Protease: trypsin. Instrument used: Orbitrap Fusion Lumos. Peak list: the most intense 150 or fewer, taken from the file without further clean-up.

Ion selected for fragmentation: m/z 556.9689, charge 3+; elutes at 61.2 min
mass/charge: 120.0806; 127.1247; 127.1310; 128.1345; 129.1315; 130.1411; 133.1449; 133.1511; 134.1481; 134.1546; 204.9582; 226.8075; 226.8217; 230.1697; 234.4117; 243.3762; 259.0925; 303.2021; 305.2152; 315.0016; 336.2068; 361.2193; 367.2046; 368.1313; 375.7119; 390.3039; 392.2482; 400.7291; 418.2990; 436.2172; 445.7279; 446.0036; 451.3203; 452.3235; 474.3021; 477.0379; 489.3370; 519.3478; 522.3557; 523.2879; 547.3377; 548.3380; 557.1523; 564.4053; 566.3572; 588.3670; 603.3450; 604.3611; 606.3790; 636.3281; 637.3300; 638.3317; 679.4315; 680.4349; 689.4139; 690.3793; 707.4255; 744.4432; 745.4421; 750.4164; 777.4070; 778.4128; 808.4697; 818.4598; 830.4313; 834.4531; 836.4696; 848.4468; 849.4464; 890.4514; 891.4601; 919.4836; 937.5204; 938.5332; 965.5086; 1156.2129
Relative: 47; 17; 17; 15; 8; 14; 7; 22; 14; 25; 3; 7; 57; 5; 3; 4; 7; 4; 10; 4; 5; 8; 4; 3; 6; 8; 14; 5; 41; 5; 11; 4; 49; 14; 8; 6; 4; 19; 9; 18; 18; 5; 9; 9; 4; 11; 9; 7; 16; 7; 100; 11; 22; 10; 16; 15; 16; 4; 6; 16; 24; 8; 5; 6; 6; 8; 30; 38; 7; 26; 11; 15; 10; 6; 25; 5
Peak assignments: 127.1247 tag reporter; 127.1310 tag reporter; 128.1345 tag reporter; 129.1315 tag reporter; 130.1411 tag reporter; 133.1449 tag reporter; 133.1511 tag reporter; 134.1481 tag reporter; 134.1546 tag reporter; 305.2152 tag ion; 361.2193 y3; 392.2482 b1; 474.3021 y4; 523.2879 b2; 603.3450 y5; 637.3300 b3; 638.3317 b3 13C; 690.3793 y6; 750.4164 b4; 777.4070 y7; 778.4128 y7 13C; 830.4313 y8-H2O; 848.4468 y8; 849.4464 y8 13C; 919.4836 y9
Proposed peptide: [TMTpro]-SMNIAASSELVSR, secure
Modified residues: a TMTpro tag on the N-terminus
Formula: C63[13C]7H122N18[15N]2O24S
Calculated mass: 1667.8837 Da
Matched intensity: 41%
Bond coverage: 10 of 12
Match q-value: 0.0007
Precursor neutral mass: 1667.885 Da
Order not shown by the fragments: V11-R13